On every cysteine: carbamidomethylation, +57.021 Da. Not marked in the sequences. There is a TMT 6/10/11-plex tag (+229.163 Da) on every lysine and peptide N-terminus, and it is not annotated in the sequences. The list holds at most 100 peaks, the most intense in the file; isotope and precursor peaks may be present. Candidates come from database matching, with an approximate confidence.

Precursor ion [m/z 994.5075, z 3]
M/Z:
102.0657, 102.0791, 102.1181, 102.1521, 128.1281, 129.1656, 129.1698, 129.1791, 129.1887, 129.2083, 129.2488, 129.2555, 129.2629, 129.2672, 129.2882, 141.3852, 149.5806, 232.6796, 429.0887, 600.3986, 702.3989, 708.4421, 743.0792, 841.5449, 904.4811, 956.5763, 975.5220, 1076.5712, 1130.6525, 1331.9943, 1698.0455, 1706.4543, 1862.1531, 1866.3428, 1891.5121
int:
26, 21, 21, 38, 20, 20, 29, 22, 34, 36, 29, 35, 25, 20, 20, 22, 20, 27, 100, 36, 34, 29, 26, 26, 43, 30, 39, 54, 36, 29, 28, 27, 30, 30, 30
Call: LVASLQDSSLEEEQFTAAMQTQGLR
Match probability: 90%
Modified residues: only the fixed ones
Molecular formula: C124[13C]4H210N33[15N]O45S
Error: -0.3 ppm
Explained intensity: 29%
Protein match: GRB10 interacting GYF protein 1 (Gigyf1, A0ABK0LD97)
Organism: Rattus norvegicus
Measured neutral mass: 2980.501 Da
Order not fixed by the main ion series: L1-S4, L5-Q6, L10-F15, A18-M19, Q20-R25
What each peak is: 128.13 is reporter, 600.40 is b4+, 702.40 is y6+, 841.54 is b6+, 904.48 is y8+, 956.58 is b7+, 975.52 is y9+, 1076.57 is y10+, 1130.65 is b9+

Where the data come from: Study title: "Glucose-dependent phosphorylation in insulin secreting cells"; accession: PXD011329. Sample species: Rattus norvegicus. Conditions of this sample: strain: INS-1E; material: cell lysate; medium: Krebs-Ringer bicarbonate HEPES buffer; multiplexed conditions: high glucose 16.7 mM and low glucose 2.5 mM at 5, 30 and 60 min. The digest was prepared with trypsin. For these measurements the instrument was LTQ Orbitrap Elite.